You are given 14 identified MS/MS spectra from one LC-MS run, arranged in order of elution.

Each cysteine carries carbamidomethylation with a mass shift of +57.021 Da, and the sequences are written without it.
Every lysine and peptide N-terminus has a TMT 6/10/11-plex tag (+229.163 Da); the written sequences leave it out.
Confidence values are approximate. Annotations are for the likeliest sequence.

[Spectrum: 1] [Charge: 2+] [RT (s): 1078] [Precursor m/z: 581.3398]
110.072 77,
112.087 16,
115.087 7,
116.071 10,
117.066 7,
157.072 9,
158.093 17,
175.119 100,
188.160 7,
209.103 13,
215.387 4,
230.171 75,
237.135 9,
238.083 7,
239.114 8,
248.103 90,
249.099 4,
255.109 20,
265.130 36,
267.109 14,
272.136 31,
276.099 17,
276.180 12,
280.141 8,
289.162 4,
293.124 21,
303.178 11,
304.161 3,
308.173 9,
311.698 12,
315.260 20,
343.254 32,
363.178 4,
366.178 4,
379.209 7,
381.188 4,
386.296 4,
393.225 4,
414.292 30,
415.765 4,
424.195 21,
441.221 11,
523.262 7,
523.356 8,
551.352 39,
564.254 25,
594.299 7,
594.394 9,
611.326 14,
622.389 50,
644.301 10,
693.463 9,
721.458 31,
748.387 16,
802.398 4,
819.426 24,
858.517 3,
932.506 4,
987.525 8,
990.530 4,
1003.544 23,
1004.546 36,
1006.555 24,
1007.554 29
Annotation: {"imm. H": 110.07, "imm. R-NH3": 112.09, "y1-NH3": 158.09, "y1": 175.12, "int(AH)": 209.10, "whole tag": 230.17, "int(VH)": 237.14, "int(HE-CO)": 239.11, "int(HE-H2O)": 249.10, "int(HE)": 267.11, "int(AHA)": 280.14, "y2": 304.16, "int(HAV)": 308.17, "b4 2+": 311.70, "a1": 315.26, "b1": 343.25, "int(VHE)": 366.18, "int(AHAV)": 379.21, "a2": 386.30, "b2": 414.29, "y3-NH3": 424.20, "y3": 441.22, "y4-NH3": 523.26, "a3": 523.36, "b3": 551.35, "y5-NH3": 594.30, "a4": 594.39, "y5": 611.33, "b4": 622.39, "a5": 693.46, "b5": 721.46, "y6": 748.39, "y7-NH3": 802.40, "y7": 819.43, "b6": 858.52}
Proposed peptide: LAHAVHER, 99%
Calculated mass: 1160.6617 Da | Precursor mass error: +2.9 ppm | Matched intensity: 60%

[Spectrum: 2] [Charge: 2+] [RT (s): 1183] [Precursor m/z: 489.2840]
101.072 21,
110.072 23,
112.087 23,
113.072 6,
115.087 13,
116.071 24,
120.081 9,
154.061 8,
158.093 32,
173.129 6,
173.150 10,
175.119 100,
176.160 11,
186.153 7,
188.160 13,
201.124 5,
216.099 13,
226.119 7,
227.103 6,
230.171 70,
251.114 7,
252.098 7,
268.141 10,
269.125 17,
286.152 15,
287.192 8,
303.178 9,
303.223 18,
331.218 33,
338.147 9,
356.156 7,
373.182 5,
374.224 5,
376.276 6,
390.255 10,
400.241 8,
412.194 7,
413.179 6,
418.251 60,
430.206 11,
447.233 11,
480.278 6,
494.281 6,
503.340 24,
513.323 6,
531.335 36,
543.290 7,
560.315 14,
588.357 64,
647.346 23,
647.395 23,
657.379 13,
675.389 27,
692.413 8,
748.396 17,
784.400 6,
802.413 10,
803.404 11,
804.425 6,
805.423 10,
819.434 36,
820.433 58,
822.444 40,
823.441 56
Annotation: {"imm. Q": 101.07, "imm. R-NH3": 112.09, "y1-NH3": 158.09, "int(SL-CO)": 173.13, "y1": 175.12, "int(SL)": 201.12, "int(SQ)": 216.10, "whole tag": 230.17, "y2-NH3": 286.15, "y2": 303.18, "a1": 303.22, "b1": 331.22, "y3-NH3": 373.18, "a2": 390.26, "b2-H2O": 400.24, "b2": 418.25, "y4-NH3": 430.21, "y4": 447.23, "p-H2O 2+": 480.28, "a3": 503.34, "b3-H2O": 513.32, "b3": 531.34, "y5-NH3": 543.29, "y5": 560.32, "b4": 588.36, "y6": 647.35, "a5": 647.40, "b5-H2O": 657.38, "b5": 675.39}
Proposed peptide: TSLGSQR, 99%
Calculated mass: 976.5504 Da | Precursor mass error: +3.1 ppm | Matched intensity: 59%

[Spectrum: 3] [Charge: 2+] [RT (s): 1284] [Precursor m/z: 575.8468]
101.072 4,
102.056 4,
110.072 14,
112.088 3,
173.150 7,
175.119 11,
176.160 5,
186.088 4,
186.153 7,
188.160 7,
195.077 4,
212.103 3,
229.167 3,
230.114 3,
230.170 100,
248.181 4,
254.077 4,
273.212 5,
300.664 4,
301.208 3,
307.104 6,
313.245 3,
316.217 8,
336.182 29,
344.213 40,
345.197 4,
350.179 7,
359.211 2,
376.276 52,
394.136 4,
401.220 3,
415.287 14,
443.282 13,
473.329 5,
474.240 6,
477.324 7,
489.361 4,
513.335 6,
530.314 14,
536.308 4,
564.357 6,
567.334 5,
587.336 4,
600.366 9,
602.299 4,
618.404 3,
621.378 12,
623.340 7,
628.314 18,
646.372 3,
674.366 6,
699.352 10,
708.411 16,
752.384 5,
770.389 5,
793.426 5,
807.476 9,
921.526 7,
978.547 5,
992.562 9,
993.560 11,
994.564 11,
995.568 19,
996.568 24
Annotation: {"whole tag": 230.17, "a1": 316.22, "b1": 344.21, "y1": 376.28, "a2": 415.29, "b2": 443.28, "y2": 477.32, "b3": 530.31, "y3": 564.36, "p-NH3 2+": 567.33, "b4": 587.34, "y4": 621.38, "a5": 646.37, "b5": 674.37, "y5": 708.41, "y6": 807.48}
Proposed peptide: NVSGSTK, 99%
Calculated mass: 1149.6759 Da | Precursor mass error: +2.7 ppm | Matched intensity: 48%

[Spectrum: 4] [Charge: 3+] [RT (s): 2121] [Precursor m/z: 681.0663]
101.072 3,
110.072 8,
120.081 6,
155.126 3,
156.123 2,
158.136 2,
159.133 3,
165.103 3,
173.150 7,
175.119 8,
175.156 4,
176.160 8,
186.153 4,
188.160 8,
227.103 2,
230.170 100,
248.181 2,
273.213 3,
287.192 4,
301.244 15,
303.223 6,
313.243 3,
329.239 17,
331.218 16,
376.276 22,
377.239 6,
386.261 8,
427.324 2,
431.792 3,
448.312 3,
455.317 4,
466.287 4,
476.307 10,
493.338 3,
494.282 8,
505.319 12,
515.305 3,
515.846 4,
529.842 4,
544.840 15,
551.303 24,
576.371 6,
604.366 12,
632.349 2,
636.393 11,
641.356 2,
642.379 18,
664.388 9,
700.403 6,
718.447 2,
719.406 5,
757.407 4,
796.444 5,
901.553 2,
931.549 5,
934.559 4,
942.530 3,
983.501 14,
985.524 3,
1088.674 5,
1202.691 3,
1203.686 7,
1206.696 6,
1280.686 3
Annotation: {"imm. Q": 101.07, "imm. H": 110.07, "imm. F": 120.08, "whole tag": 230.17, "a1": 301.24, "b1": 329.24, "y1": 376.28, "a2": 448.31, "b2": 476.31, "y2": 505.32, "b5 2+": 529.84, "a3": 576.37, "b3": 604.37, "y3": 642.38, "b8 2+": 700.40, "y8 2+": 719.41, "y4": 757.41, "int(PKPED)": 796.44, "y6": 983.50}
Proposed peptide: VFQPKPEDHEK, 99%
Calculated mass: 2040.1613 Da | Precursor mass error: +7.7 ppm | Matched intensity: 53%

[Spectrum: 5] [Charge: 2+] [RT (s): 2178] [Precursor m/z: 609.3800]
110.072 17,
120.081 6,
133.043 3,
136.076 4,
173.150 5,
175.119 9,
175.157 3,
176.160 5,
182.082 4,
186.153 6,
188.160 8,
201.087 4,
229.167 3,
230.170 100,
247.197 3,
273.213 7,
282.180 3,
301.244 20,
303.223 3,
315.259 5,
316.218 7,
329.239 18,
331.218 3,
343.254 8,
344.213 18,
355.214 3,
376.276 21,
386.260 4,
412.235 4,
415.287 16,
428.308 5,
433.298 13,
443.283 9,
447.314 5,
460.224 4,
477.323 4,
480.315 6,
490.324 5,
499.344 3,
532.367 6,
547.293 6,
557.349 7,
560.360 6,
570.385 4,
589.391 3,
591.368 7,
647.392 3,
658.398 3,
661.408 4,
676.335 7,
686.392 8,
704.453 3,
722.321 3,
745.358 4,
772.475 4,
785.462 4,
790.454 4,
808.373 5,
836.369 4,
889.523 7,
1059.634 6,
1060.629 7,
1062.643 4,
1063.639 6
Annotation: {"whole tag": 230.17, "a1": 301.24, "b1": 329.24, "y1": 376.28, "y2-H2O": 415.29, "b2": 428.31, "y2": 433.30, "y3": 532.37, "b3": 557.35, "a4": 658.40, "y4": 661.41, "b4": 686.39, "b5": 785.46, "y5": 790.45, "y6": 889.52}
Proposed peptide: VVEEVGK, 99%
Calculated mass: 1216.7433 Da | Precursor mass error: +1.8 ppm | Matched intensity: 47%
Further peaks fit a co-eluting peptide: VGLASPSK (2+, m/z 608.89): b2 386.26, b3 499.34, y3 560.36, b4 570.39, y4 647.39

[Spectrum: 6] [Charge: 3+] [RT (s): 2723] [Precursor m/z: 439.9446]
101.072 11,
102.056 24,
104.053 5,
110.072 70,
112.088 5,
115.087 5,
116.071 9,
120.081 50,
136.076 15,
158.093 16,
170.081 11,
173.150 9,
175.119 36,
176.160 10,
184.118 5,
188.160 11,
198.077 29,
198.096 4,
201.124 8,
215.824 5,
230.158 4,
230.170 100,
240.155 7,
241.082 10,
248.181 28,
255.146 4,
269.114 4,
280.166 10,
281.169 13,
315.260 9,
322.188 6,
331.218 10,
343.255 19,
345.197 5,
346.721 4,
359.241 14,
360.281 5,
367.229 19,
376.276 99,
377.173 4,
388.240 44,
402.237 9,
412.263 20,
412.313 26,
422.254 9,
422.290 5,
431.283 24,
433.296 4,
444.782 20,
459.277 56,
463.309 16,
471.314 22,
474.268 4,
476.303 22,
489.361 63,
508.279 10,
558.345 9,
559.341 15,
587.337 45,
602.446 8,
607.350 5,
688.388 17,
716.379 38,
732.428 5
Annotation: {"imm. Q": 101.07, "imm. E": 102.06, "whole tag": 230.17, "b1": 331.22, "y1": 376.28, "b2": 388.24, "a3": 431.28, "b3": 459.28, "y2": 489.36, "a4": 559.34, "b4": 587.34, "y3": 602.45, "a5": 688.39, "b5": 716.38}
Proposed peptide: TGAQELLK, 99%
Calculated mass: 1316.8069 Da | Precursor mass error: +3.8 ppm | Matched intensity: 46%

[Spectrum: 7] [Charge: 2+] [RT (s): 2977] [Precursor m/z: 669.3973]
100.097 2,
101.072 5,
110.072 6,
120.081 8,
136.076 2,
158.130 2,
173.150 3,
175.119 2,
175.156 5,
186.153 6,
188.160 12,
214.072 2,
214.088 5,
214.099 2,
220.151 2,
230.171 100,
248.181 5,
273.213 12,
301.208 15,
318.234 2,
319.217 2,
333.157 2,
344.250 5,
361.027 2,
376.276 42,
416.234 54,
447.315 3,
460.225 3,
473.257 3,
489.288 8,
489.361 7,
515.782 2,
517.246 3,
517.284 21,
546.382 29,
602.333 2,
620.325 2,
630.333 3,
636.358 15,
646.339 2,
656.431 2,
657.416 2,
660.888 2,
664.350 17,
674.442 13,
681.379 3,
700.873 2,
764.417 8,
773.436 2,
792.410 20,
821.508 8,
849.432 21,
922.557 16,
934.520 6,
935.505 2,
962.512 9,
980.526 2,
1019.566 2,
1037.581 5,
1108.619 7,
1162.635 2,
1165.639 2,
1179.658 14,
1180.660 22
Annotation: {"imm. Q": 101.07, "imm. F": 120.08, "whole tag": 230.17, "a1": 273.21, "b1": 301.21, "int(FQG)": 333.16, "y1": 376.28, "b2": 416.23, "a3": 489.29, "y2": 489.36, "b3": 517.28, "y3": 546.38, "a4": 636.36, "b4-H2O": 646.34, "y4-H2O": 656.43, "y4-NH3": 657.42, "p-NH3 2+": 660.89, "b4": 664.35, "y4": 674.44, "a5": 764.42, "b5": 792.41, "y5": 821.51, "b6": 849.43, "y6": 922.56, "a7": 934.52, "b7": 962.51, "y7-H2O": 1019.57, "y7": 1037.58}
Proposed peptide: ADTFQGLK, 99%
Calculated mass: 1336.7756 Da | Precursor mass error: +3.3 ppm | Matched intensity: 76%

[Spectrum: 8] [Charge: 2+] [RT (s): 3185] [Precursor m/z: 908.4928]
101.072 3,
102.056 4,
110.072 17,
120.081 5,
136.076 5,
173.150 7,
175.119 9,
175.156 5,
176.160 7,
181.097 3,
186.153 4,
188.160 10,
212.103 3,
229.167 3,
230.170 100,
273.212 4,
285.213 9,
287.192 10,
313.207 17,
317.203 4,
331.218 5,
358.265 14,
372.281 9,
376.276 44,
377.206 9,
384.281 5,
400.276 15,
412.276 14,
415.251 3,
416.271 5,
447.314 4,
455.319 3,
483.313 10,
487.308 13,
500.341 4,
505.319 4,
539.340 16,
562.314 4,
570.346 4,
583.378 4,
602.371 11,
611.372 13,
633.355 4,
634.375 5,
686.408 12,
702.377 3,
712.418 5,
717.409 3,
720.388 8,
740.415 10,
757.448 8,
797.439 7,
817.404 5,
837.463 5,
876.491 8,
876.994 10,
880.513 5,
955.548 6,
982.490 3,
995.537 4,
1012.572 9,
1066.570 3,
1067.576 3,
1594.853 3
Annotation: {"imm. Q": 101.07, "imm. E": 102.06, "imm. F": 120.08, "imm. Y": 136.08, "whole tag": 230.17, "y1-H2O": 358.27, "y1": 376.28, "b1": 377.21, "b2-CH4SO": 412.28, "b3-CH4SO": 483.31, "y2": 539.34, "b4-CH4SO": 611.37, "y3": 686.41, "y11 2+": 720.39, "y4-NH3": 740.42, "y4": 757.45, "b6-CH4SO": 797.44, "p-CH4SO 2+": 876.49, "p-CH4SO 2+ isotope": 876.99, "y6": 955.55, "y7-NH3": 995.54, "y7": 1012.57, "b9-CH4SO": 1066.57, "b9-CH4SO isotope": 1067.58}
Proposed peptide: M(ox)VAQEGPTAFYK, 99%
Calculated mass: 1814.9643 Da | Precursor mass error: +3.7 ppm | Matched intensity: 57%

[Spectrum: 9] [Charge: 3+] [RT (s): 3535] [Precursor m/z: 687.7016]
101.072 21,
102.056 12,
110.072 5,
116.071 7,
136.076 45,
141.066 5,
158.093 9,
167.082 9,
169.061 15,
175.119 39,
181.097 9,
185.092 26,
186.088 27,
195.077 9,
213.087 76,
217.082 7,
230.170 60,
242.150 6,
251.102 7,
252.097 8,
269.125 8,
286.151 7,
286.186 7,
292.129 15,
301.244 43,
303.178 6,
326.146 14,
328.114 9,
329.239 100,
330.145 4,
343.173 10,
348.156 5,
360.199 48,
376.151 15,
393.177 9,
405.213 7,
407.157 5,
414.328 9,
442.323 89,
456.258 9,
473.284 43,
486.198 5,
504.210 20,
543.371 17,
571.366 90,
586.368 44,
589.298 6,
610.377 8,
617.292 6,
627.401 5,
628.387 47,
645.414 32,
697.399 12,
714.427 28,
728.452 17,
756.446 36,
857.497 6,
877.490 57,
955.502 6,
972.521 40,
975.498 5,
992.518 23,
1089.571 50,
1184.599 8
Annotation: {"imm. Q": 101.07, "imm. E": 102.06, "imm. Y": 136.08, "y1-NH3": 158.09, "y1": 175.12, "int(DP-CO)": 185.09, "int(GQ)": 186.09, "int(DP)": 213.09, "int(TD)": 217.08, "whole tag": 230.17, "int(QL)": 242.15, "y2-NH3": 286.15, "int(YQ)": 292.13, "a1": 301.24, "y2": 303.18, "int(DPD)": 328.11, "b1": 329.24, "y3-NH3": 343.17, "y3": 360.20, "int(PDY)": 376.15, "int(YQL)": 405.21, "int(DYQ)": 407.16, "a2": 414.33, "b2": 442.32, "y4-NH3": 456.26, "y4": 473.28, "int(PDYQ)": 504.21, "a3": 543.37, "b3": 571.37, "y5": 586.37, "b4-H2O": 610.38, "int(PDYQL)": 617.29, "b4": 628.39, "y6-NH3": 697.40, "y6": 714.43, "a5": 728.45, "b5": 756.45, "b6": 857.50, "y7": 877.49, "b7-NH3": 955.50, "b7": 972.52, "y8-NH3": 975.50, "y8": 992.52, "y9": 1089.57, "b9": 1184.60}
Proposed peptide: VIEGQTDPDYQLLGQR, 99%
Calculated mass: 2060.0741 Da | Precursor mass error: +4.3 ppm | Matched intensity: 88%

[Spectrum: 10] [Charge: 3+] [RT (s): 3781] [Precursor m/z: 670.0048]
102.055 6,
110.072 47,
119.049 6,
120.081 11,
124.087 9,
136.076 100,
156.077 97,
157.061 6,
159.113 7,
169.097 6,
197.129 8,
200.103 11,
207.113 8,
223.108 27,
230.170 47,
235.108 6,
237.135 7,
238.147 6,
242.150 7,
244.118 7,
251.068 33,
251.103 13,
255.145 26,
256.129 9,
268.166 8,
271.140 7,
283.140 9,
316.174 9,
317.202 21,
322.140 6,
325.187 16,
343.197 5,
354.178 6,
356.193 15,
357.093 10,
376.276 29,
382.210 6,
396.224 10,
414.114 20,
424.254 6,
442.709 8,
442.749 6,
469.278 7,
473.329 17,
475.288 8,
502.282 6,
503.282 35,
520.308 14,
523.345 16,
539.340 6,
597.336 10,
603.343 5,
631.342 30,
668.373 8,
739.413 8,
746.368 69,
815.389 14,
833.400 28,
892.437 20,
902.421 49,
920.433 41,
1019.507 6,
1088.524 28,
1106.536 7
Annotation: {"imm. H": 110.07, "imm. Y": 136.08, "y1": 156.08, "int(AAG)": 200.10, "int(YA-CO)": 207.11, "int(SY-CO)": 223.11, "whole tag": 230.17, "int(YA)": 235.11, "y2-H2O": 237.14, "int(GAL)": 242.15, "int(SY)": 251.10, "y2": 255.15, "int(AAGA)": 271.14, "b1": 317.20, "int(SYA)": 322.14, "int(GALT)": 343.20, "y3": 356.19, "y4": 469.28, "a2": 475.29, "b2": 503.28, "y6": 597.34, "a3": 603.34, "b3": 631.34, "y7": 668.37, "y8": 739.41, "b4": 746.37, "b5-H2O": 815.39, "b5": 833.40, "a6": 892.44, "b6-H2O": 902.42, "b6": 920.43, "b7": 1019.51, "b8-H2O": 1088.52, "b8": 1106.54}
Proposed peptide: SWQDSSVSYAAGALTVH, 99%
Calculated mass: 2006.9901 Da | Precursor mass error: +1.2 ppm | Matched intensity: 72%

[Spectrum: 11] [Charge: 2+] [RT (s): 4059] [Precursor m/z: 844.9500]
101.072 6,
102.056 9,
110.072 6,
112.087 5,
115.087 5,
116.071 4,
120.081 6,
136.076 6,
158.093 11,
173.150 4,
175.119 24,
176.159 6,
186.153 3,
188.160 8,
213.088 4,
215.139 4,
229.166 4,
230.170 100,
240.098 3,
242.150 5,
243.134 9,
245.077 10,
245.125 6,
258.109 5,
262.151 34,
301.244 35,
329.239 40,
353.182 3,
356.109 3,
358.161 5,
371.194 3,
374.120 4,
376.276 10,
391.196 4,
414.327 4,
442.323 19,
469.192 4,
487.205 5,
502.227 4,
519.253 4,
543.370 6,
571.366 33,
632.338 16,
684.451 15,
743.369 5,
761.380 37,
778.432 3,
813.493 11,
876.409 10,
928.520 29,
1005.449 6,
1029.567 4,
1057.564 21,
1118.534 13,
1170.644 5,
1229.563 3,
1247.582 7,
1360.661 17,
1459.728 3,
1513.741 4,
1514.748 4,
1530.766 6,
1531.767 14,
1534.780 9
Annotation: {"imm. Q": 101.07, "imm. E": 102.06, "imm. R-NH3": 112.09, "y1-NH3": 158.09, "y1": 175.12, "int(LE-CO)": 215.14, "whole tag": 230.17, "int(QE-H2O)": 240.10, "int(LQ)": 242.15, "int(LE)": 243.13, "int(ED)": 245.08, "y2-NH3": 245.13, "int(QE)": 258.11, "y2": 262.15, "a1": 301.24, "b1": 329.24, "int(ELQ-H2O)": 353.18, "int(EDE-H2O)": 356.11, "int(LED)": 358.16, "int(ELQ)": 371.19, "int(EDE)": 374.12, "y3": 391.20, "a2": 414.33, "b2": 442.32, "int(ELED)": 487.21, "y4-NH3": 502.23, "y4": 519.25, "a3": 543.37, "b3": 571.37, "y5": 632.34, "b4": 684.45, "y6-H2O": 743.37, "y6": 761.38, "b5": 813.49, "y7": 876.41, "b6": 928.52, "y8": 1005.45, "a7": 1029.57, "b7": 1057.56, "y9": 1118.53, "b8": 1170.64, "y10-H2O": 1229.56, "y10": 1247.58, "y11": 1360.66}
Proposed peptide: VLELEDELQESR, 99%
Calculated mass: 1687.8831 Da | Precursor mass error: +1.4 ppm | Matched intensity: 84%

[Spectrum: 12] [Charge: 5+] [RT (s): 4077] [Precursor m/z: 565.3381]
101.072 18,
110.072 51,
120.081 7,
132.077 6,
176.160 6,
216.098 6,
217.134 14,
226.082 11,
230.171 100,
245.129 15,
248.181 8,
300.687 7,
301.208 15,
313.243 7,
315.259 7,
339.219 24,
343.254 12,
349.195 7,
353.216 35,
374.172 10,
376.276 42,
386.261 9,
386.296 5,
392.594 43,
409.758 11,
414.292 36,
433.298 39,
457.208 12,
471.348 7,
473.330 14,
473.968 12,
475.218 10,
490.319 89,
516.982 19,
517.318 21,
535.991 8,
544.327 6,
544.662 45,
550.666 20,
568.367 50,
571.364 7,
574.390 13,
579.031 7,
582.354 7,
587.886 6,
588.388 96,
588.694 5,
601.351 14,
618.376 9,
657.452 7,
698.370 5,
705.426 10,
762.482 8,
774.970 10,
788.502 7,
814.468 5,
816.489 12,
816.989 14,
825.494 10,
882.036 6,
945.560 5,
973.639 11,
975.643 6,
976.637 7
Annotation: {"imm. Q": 101.07, "imm. H": 110.07, "imm. F": 120.08, "int(SQ)": 216.10, "int(PF-CO)": 217.13, "whole tag": 230.17, "int(PF)": 245.13, "b1": 301.21, "b5 2+": 353.22, "int(PFE)": 374.17, "y1": 376.28, "a2": 386.30, "b7 3+": 392.59, "b6 2+": 409.76, "b2": 414.29, "y2": 433.30, "int(LK)": 471.35, "b9 3+": 473.97, "int(PFET)": 475.22, "y3": 490.32, "b10 3+": 516.98, "b10 3+ isotope": 517.32, "b11 3+": 550.67, "b4": 568.37, "b7 2+": 588.39, "y4-NH3": 601.35, "y4": 618.38, "b5": 705.43, "int(PGHLK)": 762.48, "b10 2+": 774.97, "b11-H2O 2+": 816.49, "b11-H2O 2+ isotope": 816.99, "b11 2+": 825.49, "b12 2+": 882.04}
Proposed peptide: ALPGHLKPFETLLSQNQGGK, 99%
Calculated mass: 2821.6423 Da | Precursor mass error: +4.2 ppm | Matched intensity: 75%

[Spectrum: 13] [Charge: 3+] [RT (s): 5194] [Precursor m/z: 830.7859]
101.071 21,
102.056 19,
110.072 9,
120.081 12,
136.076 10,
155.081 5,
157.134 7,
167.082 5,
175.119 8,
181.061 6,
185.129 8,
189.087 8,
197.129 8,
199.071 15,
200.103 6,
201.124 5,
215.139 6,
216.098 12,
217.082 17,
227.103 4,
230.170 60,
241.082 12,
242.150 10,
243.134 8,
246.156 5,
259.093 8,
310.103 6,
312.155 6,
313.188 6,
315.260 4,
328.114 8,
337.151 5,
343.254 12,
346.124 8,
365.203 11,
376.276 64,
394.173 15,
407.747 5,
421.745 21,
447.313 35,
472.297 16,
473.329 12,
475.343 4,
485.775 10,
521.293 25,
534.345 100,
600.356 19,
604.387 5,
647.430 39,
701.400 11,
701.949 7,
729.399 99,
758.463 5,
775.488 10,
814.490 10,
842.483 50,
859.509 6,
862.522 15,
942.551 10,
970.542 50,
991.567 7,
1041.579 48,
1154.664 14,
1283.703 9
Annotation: {"imm. Q": 101.07, "imm. E": 102.06, "int(AL-CO)": 157.13, "int(AL)": 185.13, "int(ES-CO)": 189.09, "int(ES-H2O)": 199.07, "int(QA)": 200.10, "int(IS)": 201.12, "int(EI-CO)": 215.14, "int(SQ)": 216.10, "int(ES)": 217.08, "whole tag": 230.17, "int(EE-H2O)": 241.08, "int(IQ)": 242.15, "int(EI)": 243.13, "int(EE)": 259.09, "int(IQA)": 313.19, "a1": 315.26, "int(ESE-H2O)": 328.11, "b1": 343.25, "int(ESE)": 346.12, "y1": 376.28, "y2": 447.31, "b2": 472.30, "y3": 534.35, "b3": 600.36, "y4": 647.43, "a4": 701.40, "b4": 729.40, "y5-NH3": 758.46, "y5": 775.49, "a5": 814.49, "b5": 842.48, "y6": 862.52, "a6": 942.55, "b6": 970.54, "y7": 991.57, "b7": 1041.58, "b8": 1154.66, "b9": 1283.70}
Proposed peptide: LEQEIQALESEESQISAK, 99%
Calculated mass: 2489.3267 Da | Precursor mass error: +3.7 ppm | Matched intensity: 81%

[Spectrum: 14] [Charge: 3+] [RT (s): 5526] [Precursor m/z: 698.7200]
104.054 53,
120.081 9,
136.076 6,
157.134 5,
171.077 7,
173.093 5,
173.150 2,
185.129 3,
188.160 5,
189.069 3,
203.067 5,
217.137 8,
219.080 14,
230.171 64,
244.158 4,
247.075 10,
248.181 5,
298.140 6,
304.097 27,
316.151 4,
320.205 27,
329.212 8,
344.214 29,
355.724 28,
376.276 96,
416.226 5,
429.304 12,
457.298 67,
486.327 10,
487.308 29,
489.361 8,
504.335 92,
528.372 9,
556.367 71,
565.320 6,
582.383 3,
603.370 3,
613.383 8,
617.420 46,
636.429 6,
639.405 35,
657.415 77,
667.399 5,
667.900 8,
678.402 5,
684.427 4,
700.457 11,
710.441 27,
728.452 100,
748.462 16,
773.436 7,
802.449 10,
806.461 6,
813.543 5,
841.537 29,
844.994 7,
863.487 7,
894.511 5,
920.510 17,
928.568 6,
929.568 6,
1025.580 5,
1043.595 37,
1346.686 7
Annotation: {"imm. M": 104.05, "int(AL-CO)": 157.13, "int(TA)": 173.09, "int(AL)": 185.13, "int(MG)": 189.07, "int(SD)": 203.07, "int(DM-CO)": 219.08, "whole tag": 230.17, "y2-NH3 2+": 244.16, "int(DM)": 247.08, "int(LSD-H2O)": 298.14, "int(DMG)": 304.10, "int(LSD)": 316.15, "b1": 344.21, "y1": 376.28, "a2": 429.30, "b2": 457.30, "y2-H2O": 486.33, "y2-NH3": 487.31, "y2": 504.34, "a3": 528.37, "b3": 556.37, "y3": 617.42, "b4-H2O": 639.41, "b4": 657.42, "a5": 700.46, "b5-H2O": 710.44, "b5": 728.45, "y4": 748.46, "a6": 813.54, "b6": 841.54, "y5": 863.49, "y6": 920.51, "b7": 928.57, "b7 isotope": 929.57, "b8-H2O": 1025.58, "b8": 1043.60, "b11": 1346.69}
Proposed peptide: NLVTALSDMGDMLQK, 99%
Calculated mass: 2093.1266 Da | Precursor mass error: +5.5 ppm | Matched intensity: 84%
Further peaks fit a co-eluting peptide: TSFIQYLLEQEVPGSR (3+, m/z 699.38): y4 416.23, b3 565.32, b4 678.40, b5 806.46

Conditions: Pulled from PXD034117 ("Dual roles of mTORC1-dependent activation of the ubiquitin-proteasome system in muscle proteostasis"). Sample from Mus musculus. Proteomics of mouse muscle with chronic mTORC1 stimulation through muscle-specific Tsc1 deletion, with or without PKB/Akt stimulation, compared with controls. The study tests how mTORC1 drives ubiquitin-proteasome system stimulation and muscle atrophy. Digestion protease: trypsin. Spectrometer: Q Exactive HF.